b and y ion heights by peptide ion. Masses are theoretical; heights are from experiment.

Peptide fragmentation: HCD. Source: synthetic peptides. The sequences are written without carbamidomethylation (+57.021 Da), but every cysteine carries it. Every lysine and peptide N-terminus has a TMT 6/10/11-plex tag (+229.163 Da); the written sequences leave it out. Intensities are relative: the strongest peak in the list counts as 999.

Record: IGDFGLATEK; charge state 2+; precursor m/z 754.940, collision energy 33
343.25 370 b1
376.28 400 y1
400.28 90 b2
505.32 140 y2
515.30 999 b3
606.37 200 y3
662.37 110 b4
677.40 210 y4
719.39 110 b5
790.49 70 y5
832.48 130 b6
847.51 150 y6
903.51 90 b7
994.58 370 y7
1004.56 50 b8
1109.60 30 y8
1133.60 70 b9
1166.63 170 y9

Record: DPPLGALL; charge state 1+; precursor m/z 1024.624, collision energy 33
345.20 769 b1
442.25 150 b2
539.30 40 b3
583.38 90 y6
652.39 150 b4
680.43 999 y7
709.41 140 b5
780.45 200 b6
893.53 130 b7

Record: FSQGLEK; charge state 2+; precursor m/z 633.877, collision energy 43
376.28 999 y1
377.24 420 b1
464.27 310 b2
505.32 290 y2
592.33 250 b3
618.40 80 y3
649.35 300 b4
675.42 270 y4
762.43 180 b5
803.48 70 y5
890.51 200 y6
891.48 130 b6

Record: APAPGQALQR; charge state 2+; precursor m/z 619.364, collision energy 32
175.12 110 y1
301.21 420 b1
385.22 60 y7++
398.26 20 b2
469.30 130 b3
623.37 20 b5
672.38 20 y6
751.43 70 b6
769.43 170 y7
822.47 110 b7
840.47 50 y8
935.55 70 b8
937.52 999 y9
1063.61 80 b9

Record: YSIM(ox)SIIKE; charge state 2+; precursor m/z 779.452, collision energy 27
393.23 420 b1
480.27 180 b2
505.32 350 y2
593.35 250 b3
618.40 350 y3
705.93 999 b8++
731.49 140 y4
740.39 230 b4
818.52 250 y5
940.50 290 b6
965.55 290 y6
1053.59 240 b7
1078.64 160 y7
1165.67 460 y8

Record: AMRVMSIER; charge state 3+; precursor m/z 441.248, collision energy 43
175.12 999 y1
294.68 240 b3++
301.21 440 b1
304.16 130 y2
344.21 30 b4++
409.73 70 b5++
417.25 100 y3
432.25 260 b2
445.75 20 y7++
453.25 200 b6++
504.28 340 y4
509.79 20 b7++
511.27 30 y8++
574.31 40 b8++
635.32 240 y5
734.39 140 y6
905.49 10 b6

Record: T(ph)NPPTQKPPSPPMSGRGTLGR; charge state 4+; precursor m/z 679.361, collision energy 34
175.12 240 y1
232.14 50 y2
411.18 320 b1
438.23 30 y13+++
470.58 90 y14+++
503.29 100 y5
525.23 260 b2
564.80 260 y11++
589.67 80 y15+++
608.32 70 y12++
622.28 50 b3
632.35 90 y16+++
653.35 529 b7++
656.84 320 y13++
666.04 40 y17+++
698.39 180 y18+++
705.37 999 y14++
730.74 749 y19+++
768.75 270 y20+++
793.92 70 b10++
847.44 60 b20+++
884.00 70 y15++
1047.08 60 y18++

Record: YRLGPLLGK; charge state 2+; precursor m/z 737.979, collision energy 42
360.22 69 b4++
376.28 827 y1
393.23 574 b1
433.30 999 y2
541.87 80 y8++
546.38 551 y3
549.33 873 b2
662.42 126 b3
719.44 103 b4
756.52 402 y5
813.54 609 y6
926.62 436 y7
1099.68 103 b8

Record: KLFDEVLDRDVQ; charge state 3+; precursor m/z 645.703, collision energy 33
147.08 190 y1
246.14 30 y2
294.22 130 b1++
350.76 190 b2++
424.29 180 b3++
481.81 999 b4++
517.27 220 y4
546.33 260 b5++
587.43 20 b1
595.86 230 b6++
632.30 50 y5
652.40 160 b7++
700.51 10 b2
709.92 270 b8++
745.38 100 y6
844.45 80 y7
845.48 80 b10++
895.02 50 b11++
973.49 240 y8
1088.52 80 y9
1235.59 40 y10
1348.67 30 y11

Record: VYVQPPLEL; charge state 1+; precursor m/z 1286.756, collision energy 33
261.14 10 y2
329.24 260 b1
471.28 90 y4
492.30 430 b2
568.33 719 y5
591.37 549 b3
719.43 999 b4
816.48 40 b5
1026.62 20 b7
1155.66 40 b8

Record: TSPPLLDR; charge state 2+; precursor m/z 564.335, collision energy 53
175.12 719 y1
290.15 50 y2
331.22 260 b1
403.23 30 y3
418.25 999 b2
515.30 30 b3
516.31 20 y4
613.37 40 y5
710.42 30 y6
725.44 10 b5
797.45 10 y7

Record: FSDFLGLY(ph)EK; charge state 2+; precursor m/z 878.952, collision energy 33
376.28 430 y1
377.24 320 b1
464.27 140 b2
505.32 110 y2
579.30 999 b3
726.37 290 b4
748.35 180 y3
861.43 150 y4
896.47 140 b6
918.45 500 y5
1009.56 100 b7
1031.54 140 y6
1178.61 320 y7
1252.59 40 b8
1293.63 50 y8
1380.66 110 y9
1381.63 100 b9

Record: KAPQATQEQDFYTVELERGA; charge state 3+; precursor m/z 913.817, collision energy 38
147.08 30 y2
294.22 170 b1++
303.18 330 y3
329.74 330 b2++
378.26 90 b3++
432.22 100 y4
442.29 999 b4++
477.81 679 b5++
528.33 549 b6++
545.30 330 y5
587.43 500 b1
592.36 500 b7++
656.88 420 b8++
658.47 350 b2
674.35 240 y6
720.91 140 b9++
773.42 210 y7
778.43 579 b10++
851.96 110 b11++
874.46 350 y8
883.58 150 b4
933.49 20 b12++
954.61 130 b5
1037.53 270 y9
1055.66 70 b6
1183.72 30 b7
1184.59 350 y10
1299.62 170 y11
1312.76 30 b8
1427.68 100 y12
1556.72 70 y13
1684.78 20 y14